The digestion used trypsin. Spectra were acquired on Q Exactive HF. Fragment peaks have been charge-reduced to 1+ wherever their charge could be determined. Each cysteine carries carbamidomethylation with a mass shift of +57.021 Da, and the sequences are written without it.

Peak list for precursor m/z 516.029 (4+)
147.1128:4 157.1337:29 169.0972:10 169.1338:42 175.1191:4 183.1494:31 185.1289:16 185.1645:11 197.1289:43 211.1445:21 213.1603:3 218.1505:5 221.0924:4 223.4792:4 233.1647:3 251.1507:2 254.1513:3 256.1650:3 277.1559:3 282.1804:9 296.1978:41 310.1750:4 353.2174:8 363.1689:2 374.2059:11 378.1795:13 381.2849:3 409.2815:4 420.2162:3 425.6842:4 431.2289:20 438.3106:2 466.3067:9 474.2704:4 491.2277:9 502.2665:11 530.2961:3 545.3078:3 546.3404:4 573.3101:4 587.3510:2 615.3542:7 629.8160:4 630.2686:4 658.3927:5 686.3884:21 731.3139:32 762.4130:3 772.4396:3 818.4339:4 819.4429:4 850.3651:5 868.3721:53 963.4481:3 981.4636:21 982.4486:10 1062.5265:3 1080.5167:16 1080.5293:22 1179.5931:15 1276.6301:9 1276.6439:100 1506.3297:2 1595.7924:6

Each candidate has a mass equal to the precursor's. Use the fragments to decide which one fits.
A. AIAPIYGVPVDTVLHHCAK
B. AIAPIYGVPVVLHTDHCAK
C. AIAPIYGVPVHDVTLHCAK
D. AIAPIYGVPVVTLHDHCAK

AIAPIYGVPVVLHTDHCAK (B).

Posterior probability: 0.99
Labelled peaks: 147.11 [y1+], 157.13 [a2+], 169.10 [internal AP], 169.13 [internal VP-CO], 183.15 [internal PI-CO], 185.13 [b2+], 185.16 [internal VL-CO], 197.13 [internal VP], 211.14 [internal PI], 213.16 [internal VL], 218.15 [y2+], 221.09 [internal YG], 251.15 [internal LH], 254.15 [internal GVP], 256.17 [b3+], 277.16 [internal IY], 282.18 [internal IAP], 296.20 [internal VPV], 353.22 [b4+], 374.21 [internal PIY], 378.18 [y3+], 409.28 [internal PVVL], 425.68 [y7-H2O++], 431.23 [internal PIYG], 438.31 [a5+], 466.31 [b5+], 491.23 [y8++], 530.30 [internal PIYGV], 546.34 [internal PVVLH], 629.82 [y11-H2O++], 630.27 [y5+], 658.39 [a7+], 686.39 [b7+], 731.31 [y6+], 850.37 [y7-H2O+], 868.37 [y7+], 963.45 [y8-H2O+], 981.46 [y8+], 1062.53 [y9-H2O+], 1080.53 [y9+], 1179.59 [y10+], 1276.64 [y11+], 1595.79 [y14+]